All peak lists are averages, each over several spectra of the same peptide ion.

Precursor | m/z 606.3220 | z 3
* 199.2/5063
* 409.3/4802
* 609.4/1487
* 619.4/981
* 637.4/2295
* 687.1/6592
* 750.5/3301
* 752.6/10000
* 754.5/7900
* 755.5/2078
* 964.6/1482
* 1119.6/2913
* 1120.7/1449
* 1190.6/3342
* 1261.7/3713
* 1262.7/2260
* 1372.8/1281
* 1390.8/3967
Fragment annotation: 409.3 -> y3, 609.4 -> b6-H2O, 687.1 -> y12-H2O²⁺, 752.6 -> y13²⁺, 754.5 -> y6, 755.5 -> y6 isotope, 1119.6 -> y9, 1120.7 -> y9 isotope, 1190.6 -> y10, 1261.7 -> y11, 1262.7 -> y11 isotope, 1372.8 -> y12-H2O, 1390.8 -> y12
Ranked matches:
* ISLIEAADHILTMFDK	90%
Mods: none; Molecular formula: C82H133N19O25S; Intensity explained: 80%; Bonds covered: 7 of 15; Residues the ladder does not order: I1-L3, D8-I10, L11-M13, F14-K16

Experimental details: Sample organism: Zea mays. Fragmentation type: HCD. MS2 resolution: low (0.5 m/z tolerance).